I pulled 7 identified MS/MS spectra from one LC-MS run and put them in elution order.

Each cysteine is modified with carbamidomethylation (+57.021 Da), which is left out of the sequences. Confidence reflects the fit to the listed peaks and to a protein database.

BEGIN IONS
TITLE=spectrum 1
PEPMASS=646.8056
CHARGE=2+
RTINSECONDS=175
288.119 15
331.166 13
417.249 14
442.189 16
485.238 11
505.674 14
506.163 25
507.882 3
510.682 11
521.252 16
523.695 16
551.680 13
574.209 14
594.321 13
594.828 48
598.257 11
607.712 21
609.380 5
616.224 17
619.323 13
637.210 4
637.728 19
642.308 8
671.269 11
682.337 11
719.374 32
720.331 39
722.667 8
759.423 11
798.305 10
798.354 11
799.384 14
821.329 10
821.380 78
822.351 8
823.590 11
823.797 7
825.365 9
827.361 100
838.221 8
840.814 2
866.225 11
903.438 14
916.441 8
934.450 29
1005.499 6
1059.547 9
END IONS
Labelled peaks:
* 821.380 = y7
* 720.331 = y6
* 934.450 = y8
* 288.119 = b3
* 642.308 = b7-H2O
* 916.441 = y8-H2O
* 1005.499 = y9
Best candidate: EASALTSSENQR, 0.90
Modified residues: none
Precursor mass error: -2.9 ppm
Explained intensity: 23%
Cleavages seen: 4 of 11
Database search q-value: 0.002

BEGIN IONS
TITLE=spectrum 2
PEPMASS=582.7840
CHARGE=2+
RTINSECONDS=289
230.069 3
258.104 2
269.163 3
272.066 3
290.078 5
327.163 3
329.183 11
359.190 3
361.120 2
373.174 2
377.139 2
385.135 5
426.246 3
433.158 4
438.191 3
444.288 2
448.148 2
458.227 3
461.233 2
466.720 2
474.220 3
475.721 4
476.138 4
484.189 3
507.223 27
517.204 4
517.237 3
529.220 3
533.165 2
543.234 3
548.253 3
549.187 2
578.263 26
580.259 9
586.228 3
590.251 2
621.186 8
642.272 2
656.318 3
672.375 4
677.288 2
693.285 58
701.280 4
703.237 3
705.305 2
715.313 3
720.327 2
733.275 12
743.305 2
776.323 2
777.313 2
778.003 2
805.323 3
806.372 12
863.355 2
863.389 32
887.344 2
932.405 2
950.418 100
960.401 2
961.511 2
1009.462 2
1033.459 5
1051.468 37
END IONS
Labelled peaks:
* 950.418 = y9
* 693.285 = y6
* 1051.468 = y10
* 863.389 = y8
* 507.223 = y4
* 578.263 = y5
* 806.372 = y7
* 329.183 = y3-H2O
* 290.078 = internal CE
* 1033.459 = y10-H2O
* 475.721 = y9 2+
* 517.237 = y10-H2O 2+
* 359.190 = b4
* 361.120 = internal ACE
* 466.720 = y9-H2O 2+
* 932.405 = y9-H2O
Best candidate: LTSGIDACEAK, 0.99
Modified residues: only the fixed ones
Precursor mass error: +3.6 ppm
Explained intensity: 69%
Cleavages seen: 7 of 10
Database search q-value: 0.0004

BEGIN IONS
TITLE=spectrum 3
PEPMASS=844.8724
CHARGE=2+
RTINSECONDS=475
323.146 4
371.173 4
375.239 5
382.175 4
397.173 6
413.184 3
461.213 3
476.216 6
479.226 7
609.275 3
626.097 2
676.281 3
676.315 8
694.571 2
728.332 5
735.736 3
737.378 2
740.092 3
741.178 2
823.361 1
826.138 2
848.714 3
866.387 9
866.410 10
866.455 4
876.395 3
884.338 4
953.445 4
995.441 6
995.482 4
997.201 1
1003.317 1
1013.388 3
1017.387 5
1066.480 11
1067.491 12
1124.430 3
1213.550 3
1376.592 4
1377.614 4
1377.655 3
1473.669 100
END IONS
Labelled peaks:
* 1473.669 = y13
* 1067.491 = y10 13C
* 1066.480 = y10
* 866.410 = y8
* 676.315 = b6-H2O
* 479.226 = internal PYFA
* 995.441 = y9
* 476.216 = b4
* 728.332 = y13-H2O 2+
* 382.175 = internal YFA
* 1376.592 = y12
* 1213.550 = y11
* 1124.430 = b10-NH3
* 823.361 = b7
Best candidate: SQPYFAEGTCSSNLK, 0.90
Modified residues: only the fixed ones
Precursor mass error: -12.4 ppm
Explained intensity: 65%
Cleavages seen: 6 of 14
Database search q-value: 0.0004

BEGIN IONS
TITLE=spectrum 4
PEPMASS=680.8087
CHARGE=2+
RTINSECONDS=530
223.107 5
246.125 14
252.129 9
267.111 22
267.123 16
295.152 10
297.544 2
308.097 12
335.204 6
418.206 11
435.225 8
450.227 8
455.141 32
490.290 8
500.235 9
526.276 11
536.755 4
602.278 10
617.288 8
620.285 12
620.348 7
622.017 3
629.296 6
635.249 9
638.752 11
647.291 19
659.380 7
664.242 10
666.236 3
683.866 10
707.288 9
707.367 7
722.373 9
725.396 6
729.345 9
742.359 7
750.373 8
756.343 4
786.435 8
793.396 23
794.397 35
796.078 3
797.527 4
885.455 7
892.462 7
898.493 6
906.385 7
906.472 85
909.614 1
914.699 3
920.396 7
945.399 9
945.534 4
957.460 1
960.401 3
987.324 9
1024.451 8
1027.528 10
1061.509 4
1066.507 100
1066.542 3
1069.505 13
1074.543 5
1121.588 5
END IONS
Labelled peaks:
* 1066.507 = y9
* 906.472 = y8
* 455.141 = b3
* 793.396 = y7
* 490.290 = y4
Best candidate: MYCLSSEETLK, 0.90
Modified residues: only the fixed ones
Precursor mass error: -1.6 ppm
Explained intensity: 34%
Cleavages seen: 4 of 10
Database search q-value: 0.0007

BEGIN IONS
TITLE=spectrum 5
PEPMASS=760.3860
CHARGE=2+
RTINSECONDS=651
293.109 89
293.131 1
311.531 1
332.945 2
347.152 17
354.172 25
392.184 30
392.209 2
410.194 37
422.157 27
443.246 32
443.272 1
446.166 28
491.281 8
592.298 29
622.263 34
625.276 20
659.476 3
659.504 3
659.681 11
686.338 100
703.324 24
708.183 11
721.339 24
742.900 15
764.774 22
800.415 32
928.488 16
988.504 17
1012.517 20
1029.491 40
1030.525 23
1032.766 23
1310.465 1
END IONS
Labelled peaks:
* 686.338 = y6
* 293.109 = b2
* 392.184 = b3
* 592.298 = b5
* 703.324 = b6-H2O
* 721.339 = b6
* 988.504 = b9
* 928.488 = y8
Best candidate: YEVVTELGPEEVR, 0.99
Modified residues: none
Precursor mass error: +0.6 ppm
Explained intensity: 43%
Cleavages seen: 6 of 12
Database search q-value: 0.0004

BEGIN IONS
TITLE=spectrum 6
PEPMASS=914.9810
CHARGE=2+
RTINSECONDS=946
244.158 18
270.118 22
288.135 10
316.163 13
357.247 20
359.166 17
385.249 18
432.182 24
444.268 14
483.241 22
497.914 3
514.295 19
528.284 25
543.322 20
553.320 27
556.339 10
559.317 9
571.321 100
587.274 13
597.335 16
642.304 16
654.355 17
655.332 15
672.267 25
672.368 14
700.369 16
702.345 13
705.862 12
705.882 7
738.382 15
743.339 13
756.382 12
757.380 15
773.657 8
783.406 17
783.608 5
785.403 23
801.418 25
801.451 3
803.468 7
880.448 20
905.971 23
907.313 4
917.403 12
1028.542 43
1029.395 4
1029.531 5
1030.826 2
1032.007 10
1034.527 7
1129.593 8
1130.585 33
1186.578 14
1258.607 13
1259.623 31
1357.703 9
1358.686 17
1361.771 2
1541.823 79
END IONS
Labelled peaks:
* 571.321 = b5
* 1541.823 = y14
* 1028.542 = y9
* 553.320 = b5-H2O
* 801.418 = b7
* 905.971 = precursor-H2O 2+
* 270.118 = b2-H2O
* 357.247 = y3
* 880.448 = b8-H2O
* 783.406 = b7-H2O
* 700.369 = b6
* 672.368 = a6
* 705.862 = y13-H2O 2+
* 288.135 = b2
* 1357.703 = y12
* 1129.593 = y10
Best candidate: WTLAVETPACTLELPK, 0.90
Modified residues: only the fixed ones
Precursor mass error: +1.8 ppm
Explained intensity: 43%
Cleavages seen: 6 of 15
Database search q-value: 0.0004

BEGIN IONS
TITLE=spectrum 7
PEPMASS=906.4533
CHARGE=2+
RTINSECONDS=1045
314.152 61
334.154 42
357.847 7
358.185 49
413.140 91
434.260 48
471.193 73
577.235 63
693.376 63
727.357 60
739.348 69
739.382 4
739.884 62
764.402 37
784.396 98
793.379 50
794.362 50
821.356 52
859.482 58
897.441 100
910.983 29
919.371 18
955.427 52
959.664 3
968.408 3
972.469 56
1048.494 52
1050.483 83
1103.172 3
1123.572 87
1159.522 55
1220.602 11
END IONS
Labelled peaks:
* 897.441 = precursor-H2O 2+
* 577.235 = b4
* 693.376 = y7
* 739.884 = y14 2+
* 859.482 = y9-H2O
* 1159.522 = b10-NH3
* 1048.494 = b8
* 821.356 = b6
* 434.260 = y4
* 334.154 = b2
* 764.402 = y8
Best candidate: FWQDLMNIAGTTLSSK, 0.90
Modified residues: none
Precursor mass error: -0.2 ppm
Explained intensity: 40%
Cleavages seen: 6 of 15
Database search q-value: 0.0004

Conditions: Taxon: Mus musculus. The study asks which proteins interact with or lie close to the radial spoke 3 protein CFAP91 in mouse testis and sperm. Testis lysates from wild-type mice and from Cfap91 knockout mice rescued with a CFAP91-BioID2-3xFLAG transgene were immunoprecipitated with anti-FLAG. Sperm from the same genotypes were biotin-labelled and streptavidin pull-downs were analysed by LC-MS/MS. Sample details: method: nanoLC-MS/MS, timsTOF Pro. Proteolytic enzyme: trypsin.